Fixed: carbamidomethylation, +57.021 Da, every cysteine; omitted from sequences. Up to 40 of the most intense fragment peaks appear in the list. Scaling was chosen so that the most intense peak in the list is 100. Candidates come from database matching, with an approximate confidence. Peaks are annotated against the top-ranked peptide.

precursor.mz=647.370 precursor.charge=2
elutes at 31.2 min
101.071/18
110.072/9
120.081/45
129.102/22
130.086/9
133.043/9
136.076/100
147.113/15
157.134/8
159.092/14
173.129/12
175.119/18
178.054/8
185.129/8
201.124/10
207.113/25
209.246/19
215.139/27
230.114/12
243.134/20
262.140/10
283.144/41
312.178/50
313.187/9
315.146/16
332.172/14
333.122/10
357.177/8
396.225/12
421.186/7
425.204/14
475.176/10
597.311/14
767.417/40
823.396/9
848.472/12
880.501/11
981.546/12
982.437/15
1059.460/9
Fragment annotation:
- y2, 312.178
- y7, 767.417
- y1, 175.119
- Q immonium, 101.071
- y5, 597.311
- y9, 981.546
- b4-H2O, 396.225
- y8, 880.501
- H immonium, 110.072
- b3, 313.187
- b2, 185.129
- a2, 157.134
Candidates:
  LAQTIGIAVDHR (confidence 0.99)
Molecular formula: C56H96N18O17
Monoisotopic mass: 1292.7201 Da
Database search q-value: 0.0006
Protein match: 60S ribosomal protein L13 (BOX15_Mlig006280g1, A0A267FI49)
Protein positions: 92-103
Taxon: Macrostomum lignano

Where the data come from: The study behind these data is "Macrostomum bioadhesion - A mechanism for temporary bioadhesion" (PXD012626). In terms of species, the sample is from Macrostomum lignano. The study identifies the proteins behind temporary adhesion in the flatworm Macrostomum lignano. Adhesive footprints from intact and tail-amputated worms, deglycosylated tail tissue, and lectin PNA pull-downs with blocked-lectin controls were analysed by LC-MS/MS after digestion with different proteases. The sample: strain: DV1; material: tail tissue; extract: deglycosylated. Digestion was done with trypsin. Instrument: Q Exactive; fragmentation: HCD.